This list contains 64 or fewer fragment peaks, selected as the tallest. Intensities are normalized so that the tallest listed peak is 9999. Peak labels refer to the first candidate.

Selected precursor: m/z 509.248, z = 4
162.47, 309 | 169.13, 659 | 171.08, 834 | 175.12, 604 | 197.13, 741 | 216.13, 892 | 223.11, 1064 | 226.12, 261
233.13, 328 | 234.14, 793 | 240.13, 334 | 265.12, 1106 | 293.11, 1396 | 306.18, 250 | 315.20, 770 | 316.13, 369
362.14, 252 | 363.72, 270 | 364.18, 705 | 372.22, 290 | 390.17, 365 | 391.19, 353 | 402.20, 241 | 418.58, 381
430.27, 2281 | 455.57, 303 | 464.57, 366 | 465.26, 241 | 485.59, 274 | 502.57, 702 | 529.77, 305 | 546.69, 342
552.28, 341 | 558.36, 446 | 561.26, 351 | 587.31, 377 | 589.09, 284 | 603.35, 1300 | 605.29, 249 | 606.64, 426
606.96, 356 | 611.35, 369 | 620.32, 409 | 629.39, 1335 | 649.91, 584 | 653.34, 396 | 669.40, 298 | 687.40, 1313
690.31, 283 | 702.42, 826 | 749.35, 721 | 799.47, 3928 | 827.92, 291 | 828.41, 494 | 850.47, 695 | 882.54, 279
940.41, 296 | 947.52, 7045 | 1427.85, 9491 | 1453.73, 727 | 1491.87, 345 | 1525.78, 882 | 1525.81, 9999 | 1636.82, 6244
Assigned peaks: [(234.14, "y_2 +SK"), (430.27, "y_4 +PV"), (558.36, "y_5 +K"), (687.40, "y_6 +E"), (850.47, "y_7 +Y"), (947.52, "y_8 +P"), (620.32, "y_10++ +YE"), (485.59, "y_12+++ +SK"), (1525.78, "y_13 +A"), (827.92, "y_14++ +E"), (552.28, "y_14+++"), (606.64, "y_15+++ +Y"), (216.13, "y_2-H2O"), (669.40, "y_6-H2O"), (465.26, "y_8-H2O++"), (529.77, "y_9-H2O++"), (1636.82, "y_14-H2O"), (362.14, "b_3-H2O"), (940.41, "b_8-H2O"), (390.17, "int(YEP)")]
ID: ESYEASKYEPYEKPVSK
Match confidence: 99%
Monoisotopic mass: 2032.9630 Da
Explained intensity: 35%
Bonds covered: 11 of 16
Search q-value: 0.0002
From protein: LOW QUALITY PROTEIN: microtubule-associated protein 1B-like (LOC113043216, A0A6P6JFQ4)
Position in protein: 2483-2499
Observed mass: 2032.963 Da
Order not shown by the fragments: E1-S2, S6-K7, Y8-E9, P14-V15, S16-K17

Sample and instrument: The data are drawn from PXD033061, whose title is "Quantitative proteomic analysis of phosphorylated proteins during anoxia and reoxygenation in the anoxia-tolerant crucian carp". The sample originates from Carassius carassius. The protease used was trypsin. The experiment used Q Exactive as its mass spectrometer.